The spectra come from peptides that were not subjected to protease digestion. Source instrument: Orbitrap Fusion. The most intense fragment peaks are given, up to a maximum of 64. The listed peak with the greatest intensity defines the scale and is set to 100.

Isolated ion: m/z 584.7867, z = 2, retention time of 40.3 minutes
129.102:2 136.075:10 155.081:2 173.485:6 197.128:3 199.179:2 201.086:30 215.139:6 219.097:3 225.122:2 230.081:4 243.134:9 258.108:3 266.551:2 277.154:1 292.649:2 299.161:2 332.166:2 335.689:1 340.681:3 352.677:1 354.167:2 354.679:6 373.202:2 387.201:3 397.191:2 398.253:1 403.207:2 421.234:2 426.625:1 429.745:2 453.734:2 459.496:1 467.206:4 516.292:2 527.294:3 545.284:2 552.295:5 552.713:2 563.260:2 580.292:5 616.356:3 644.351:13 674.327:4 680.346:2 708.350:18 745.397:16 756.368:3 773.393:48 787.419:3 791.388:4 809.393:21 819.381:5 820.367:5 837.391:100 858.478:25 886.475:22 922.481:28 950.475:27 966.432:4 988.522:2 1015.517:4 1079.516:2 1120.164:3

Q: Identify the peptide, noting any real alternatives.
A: YM(ox)RIQELEA
Conf.: 99%

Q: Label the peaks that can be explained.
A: {"y2": 219.10, "b3": 467.21, "b4": 580.29, "b5": 708.35, "b5 2+": 354.68, "b6": 837.39, "b7": 950.48, "b8": 1079.52, "y2-H2O": 201.09, "b3-CH4SO": 403.21, "b4-CH4SO": 516.29, "b4-NH3": 563.26, "b5-CH4SO": 644.35, "b6-CH4SO": 773.39, "b6-H2O": 819.38, "b6-NH3": 820.37, "b7-CH4SO": 886.48, "b8-CH4SO": 1015.52, "a4": 552.30, "a6": 809.39, "a7": 922.48, "int(EL-CO)": 215.14, "int(EL-H2O)": 225.12, "int(EL)": 243.13, "int(QE)": 258.11, "int(RIQ)": 398.25, "int(RIQE)": 527.29, "int(M(ox)RIQ)": 545.28, "Y immonium": 136.08}

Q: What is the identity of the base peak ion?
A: That peak, m/z 837.391, is b6: the first 6 residues (YMRIQE), charge 1+.

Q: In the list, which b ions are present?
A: b3, b4, b5, b6, b7 and b8.